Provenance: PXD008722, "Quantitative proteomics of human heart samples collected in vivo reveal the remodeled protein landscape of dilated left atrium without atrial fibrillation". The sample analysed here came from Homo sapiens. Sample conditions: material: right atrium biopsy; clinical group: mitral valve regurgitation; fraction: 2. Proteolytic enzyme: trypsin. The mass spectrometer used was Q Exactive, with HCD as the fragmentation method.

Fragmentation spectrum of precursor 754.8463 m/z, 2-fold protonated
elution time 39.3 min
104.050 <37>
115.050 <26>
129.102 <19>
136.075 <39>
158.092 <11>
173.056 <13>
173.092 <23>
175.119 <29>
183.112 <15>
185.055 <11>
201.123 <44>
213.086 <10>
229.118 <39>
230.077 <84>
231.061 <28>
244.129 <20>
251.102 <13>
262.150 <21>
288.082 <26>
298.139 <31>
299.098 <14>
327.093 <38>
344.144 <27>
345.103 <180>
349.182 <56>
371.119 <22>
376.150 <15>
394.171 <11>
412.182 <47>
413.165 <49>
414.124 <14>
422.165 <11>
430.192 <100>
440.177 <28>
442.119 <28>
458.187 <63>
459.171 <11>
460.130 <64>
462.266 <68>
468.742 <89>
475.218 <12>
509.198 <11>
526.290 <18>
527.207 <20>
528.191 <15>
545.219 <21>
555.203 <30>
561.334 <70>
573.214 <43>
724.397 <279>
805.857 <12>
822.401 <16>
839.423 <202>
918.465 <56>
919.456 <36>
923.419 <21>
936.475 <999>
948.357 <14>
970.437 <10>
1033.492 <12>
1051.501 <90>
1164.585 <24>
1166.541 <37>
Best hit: GGDDLDPN[Deamidated]YVLSSR
How sure: 99%
Elemental formula: C63H97N17O26 | Calculated monoisotopic mass: 1507.6791 Da | Observed mass: 1507.678 Da
What each peak is: 115.05 (b(2)), 136.08 (Imm-Y), 158.09 (y(1)-17), 173.06 (int GD), 175.12 (y(1)), 183.11 (int LS-18), 201.12 (int LS), 213.09 (int DP), 229.12 (int DL), 230.08 (b(3)), 231.06 (int DD), 262.15 (y(2)), 288.08 (int GDD), 327.09 (b(4)-18), 344.14 (int DDL), 345.10 (b(4)), 349.18 (y(3)), 376.15 (int PN[Deamidated]Y), 430.19 (a(5)), 440.18 (b(5)-18), 458.19 (b(5)), 459.17 (int DDLD), 462.27 (y(4)), 468.74 (y(8)^2), 475.22 (int PN[Deamidated]YV), 545.22 (a(6)), 555.20 (b(6)-18), 561.33 (y(5)), 573.21 (b(6)), 724.40 (y(6)), 822.40 (y(7)-17), 839.42 (y(7)), 918.47 (y(8)-18), 919.46 (y(8)-17), 936.48 (y(8)), 948.36 (b(9)), 1033.49 (y(9)-18), 1051.50 (y(9)), 1164.59 (y(10))